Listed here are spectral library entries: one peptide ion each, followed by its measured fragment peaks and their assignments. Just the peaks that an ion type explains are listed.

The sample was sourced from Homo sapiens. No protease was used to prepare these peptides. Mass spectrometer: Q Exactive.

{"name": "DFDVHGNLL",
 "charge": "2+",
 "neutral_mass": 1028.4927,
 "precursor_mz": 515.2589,
 "mz_values": [132.102, 235.108, 245.186, 263.103, 309.131, 352.160, 378.128, 422.217, 553.308, 614.256, 652.380, 671.281, 750.388, 767.410, 768.293, 785.321, 870.411, 881.387, 898.405],
 "intensity_values": [0.31, 1.00, 0.07, 0.10, 0.15, 0.12, 0.09, 0.14, 0.19, 0.24, 0.06, 0.22, 0.19, 0.33, 0.08, 0.92, 0.18, 0.07, 0.39],
 "assignment": ["y1", "a2", "y2", "b2", "int(HGN)", "int(DVH)", "b3", "int(HGNL)", "y5", "b5", "y6", "b6", "y7-NH3", "y7", "b7-NH3", "b7", "a8", "b8-NH3", "b8"]}
Confidence: secure